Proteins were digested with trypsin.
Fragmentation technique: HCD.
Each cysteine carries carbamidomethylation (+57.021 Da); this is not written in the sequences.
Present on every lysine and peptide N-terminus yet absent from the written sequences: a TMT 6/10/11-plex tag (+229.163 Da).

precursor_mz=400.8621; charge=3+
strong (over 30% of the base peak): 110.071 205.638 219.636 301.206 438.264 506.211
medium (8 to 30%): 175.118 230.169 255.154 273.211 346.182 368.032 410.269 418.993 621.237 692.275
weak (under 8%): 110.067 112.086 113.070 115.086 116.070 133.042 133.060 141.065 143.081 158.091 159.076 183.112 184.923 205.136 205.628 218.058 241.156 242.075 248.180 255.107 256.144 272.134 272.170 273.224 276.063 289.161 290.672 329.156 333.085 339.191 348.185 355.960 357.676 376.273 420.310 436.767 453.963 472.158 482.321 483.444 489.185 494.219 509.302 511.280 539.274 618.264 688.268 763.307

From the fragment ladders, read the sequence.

The precursor at m/z 400.8621, charge 3+, has a neutral mass of 1199.564 Da.

From the C-terminus, the y series, with water plus one proton (19.018) as its origin:
y1 175.118: +156.100 = R
y2 289.161: +114.043 = N
y3 346.182: +57.021 = G
y4 506.211: +160.029 = C(+57.02)
y5 621.237: +115.026 = D
y6 692.275: +71.038 = A
y7 763.307: +71.032 = A
Subtract the last y ion from the whole peptide (MH+): 437.26 = maybe A + H, after taking off the terminal +229.16; order not shown

Reading from the N-terminal end, the b series starts at a proton (1.007):
b1 301.206: +300.199 = A with the terminal +229.16
b2 438.264: +137.058 = H
b3 509.302: +71.038 = A

Peptide matched to the spectrum: AHAADCGNR, computed mass 1199.567 Da.

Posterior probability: 0.99
Assigned peaks: 438.264 is b2; 301.206 is b1; 219.636 is b2++; 110.071 is immonium H; 506.211 is y4; 175.118 is y1; 410.269 is a2; 230.169 is whole tag; 273.211 is a1; 621.237 is y5; 346.182 is y3; 692.275 is y6; 255.154 is b3++; 158.091 is y1-NH3; 489.185 is y4-NH3; 509.302 is b3; 143.081 is int(AA); 133.042 is immonium C(cam); 763.307 is y7; 272.134 is y2-NH3; 255.107 is y7+++; 112.086 is immonium R-NH3; 348.185 is b5++; 276.063 is int(DC); 218.058 is int(CG); 115.086 is int(AA-CO); 290.672 is b4++; 333.085 is int(DCG); 289.161 is y2; 329.156 is y3-NH3